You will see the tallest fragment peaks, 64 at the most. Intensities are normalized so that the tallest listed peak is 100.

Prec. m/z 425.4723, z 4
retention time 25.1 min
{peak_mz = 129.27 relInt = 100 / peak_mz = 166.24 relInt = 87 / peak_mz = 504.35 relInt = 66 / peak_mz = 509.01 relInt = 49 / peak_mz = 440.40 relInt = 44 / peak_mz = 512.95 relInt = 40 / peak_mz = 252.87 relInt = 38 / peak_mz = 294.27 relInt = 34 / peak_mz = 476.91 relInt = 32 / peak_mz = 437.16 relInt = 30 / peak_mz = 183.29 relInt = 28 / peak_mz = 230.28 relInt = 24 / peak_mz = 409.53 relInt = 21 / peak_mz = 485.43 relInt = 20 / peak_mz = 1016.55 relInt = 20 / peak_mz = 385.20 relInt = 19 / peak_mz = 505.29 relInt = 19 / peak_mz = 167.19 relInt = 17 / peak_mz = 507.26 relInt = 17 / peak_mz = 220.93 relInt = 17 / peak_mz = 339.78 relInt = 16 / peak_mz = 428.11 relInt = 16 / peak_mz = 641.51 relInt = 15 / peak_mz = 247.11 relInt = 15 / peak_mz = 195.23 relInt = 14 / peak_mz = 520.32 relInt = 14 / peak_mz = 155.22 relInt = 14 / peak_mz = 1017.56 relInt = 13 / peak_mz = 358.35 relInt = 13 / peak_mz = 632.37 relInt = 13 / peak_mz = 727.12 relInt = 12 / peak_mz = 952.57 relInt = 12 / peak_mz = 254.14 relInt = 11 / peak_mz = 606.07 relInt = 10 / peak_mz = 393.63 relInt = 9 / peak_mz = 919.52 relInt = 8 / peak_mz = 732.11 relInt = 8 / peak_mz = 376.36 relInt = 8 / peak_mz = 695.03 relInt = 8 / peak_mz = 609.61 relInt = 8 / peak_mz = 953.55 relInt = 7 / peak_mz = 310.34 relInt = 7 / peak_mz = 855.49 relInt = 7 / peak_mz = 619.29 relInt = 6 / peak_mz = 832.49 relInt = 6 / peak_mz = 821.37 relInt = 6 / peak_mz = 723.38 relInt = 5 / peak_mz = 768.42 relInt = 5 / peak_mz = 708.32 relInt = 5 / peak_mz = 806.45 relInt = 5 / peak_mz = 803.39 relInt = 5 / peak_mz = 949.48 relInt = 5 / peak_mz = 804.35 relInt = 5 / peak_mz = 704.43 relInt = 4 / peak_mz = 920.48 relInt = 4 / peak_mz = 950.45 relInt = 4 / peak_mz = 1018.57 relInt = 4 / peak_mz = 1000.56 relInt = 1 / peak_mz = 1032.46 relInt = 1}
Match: VM[+15.9949]GNAGHPSSLKPIM[+15.9949]K (99%)
Mass error: +0.5 ppm
Intensity explained: 43%
Bonds covered: 9 of 15
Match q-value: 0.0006
Measured neutral mass: 1697.860 Da
Residues the ladder does not order: V1-M2, G3-N4, G6-H7, S10-L11, P13-I14, M15-K16
Peak assignments: 294.27 (y2) | 504.35 (y4) | 252.87 (y4 2+) | 632.37 (y5) | 832.49 (y7) | 919.52 (y8) | 1016.55 (y9) | 509.01 (y9 2+) | 339.78 (y9 3+) | 606.07 (y11 2+) | 641.51 (y12 2+) | 428.11 (y12 3+) | 727.12 (y14 2+) | 247.11 (b2) | 129.27 (y1-H2O) | 505.29 (y4 isotope) | 920.48 (y8 isotope) | 1017.56 (y9 isotope)

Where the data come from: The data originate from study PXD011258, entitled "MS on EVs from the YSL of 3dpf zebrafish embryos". The biological source of the sample is Danio rerio. Protease: trypsin. Setup: LTQ Orbitrap, HCD. MS2 resolution: low (0.5 m/z tolerance).